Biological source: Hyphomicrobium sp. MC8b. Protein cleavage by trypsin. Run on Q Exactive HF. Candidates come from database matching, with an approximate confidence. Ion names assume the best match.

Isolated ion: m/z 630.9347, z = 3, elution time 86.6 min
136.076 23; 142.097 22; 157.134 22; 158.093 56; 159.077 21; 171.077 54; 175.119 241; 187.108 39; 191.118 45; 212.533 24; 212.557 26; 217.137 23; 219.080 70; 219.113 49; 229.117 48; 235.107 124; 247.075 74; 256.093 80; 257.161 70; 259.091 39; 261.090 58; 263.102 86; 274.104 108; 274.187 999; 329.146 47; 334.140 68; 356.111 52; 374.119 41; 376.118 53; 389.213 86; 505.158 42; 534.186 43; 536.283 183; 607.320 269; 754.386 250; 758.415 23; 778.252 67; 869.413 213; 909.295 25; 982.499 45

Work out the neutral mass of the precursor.
1889.782 Da, where the mass equals 3 times (m/z − 1.00728).

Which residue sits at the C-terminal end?
Residue: arginine (R).

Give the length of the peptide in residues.
16 residues in total.

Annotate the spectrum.
y1 +R	175.119
y2 +V	274.187
y3 +D	389.213
y4 +F	536.283
y5 +A	607.320
y6 +F	754.386
y7 +D	869.413
y8 +L	982.499
b5	534.186
b7 +ED	778.252
b8 +M	909.295
y1-NH3	158.093
y2-NH3	257.161
internal FA-CO	191.118
internal DM-CO	219.080
internal FA	219.113
internal LD	229.117
internal DF-CO	235.107
internal DM	247.075
internal EE	259.091
internal DF	263.102
internal DFA	334.140
internal EED-H2O	356.111
internal EED	374.119
internal EDM	376.118
internal EEDM	505.158

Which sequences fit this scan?
AADM[Oxidation]EEDMLDFAFDVR - almost certain

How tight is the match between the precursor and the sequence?
By calculation the m/z is 630.9343, which means an error of +0.6 ppm.

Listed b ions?
b5, b7 and b8.

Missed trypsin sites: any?
None.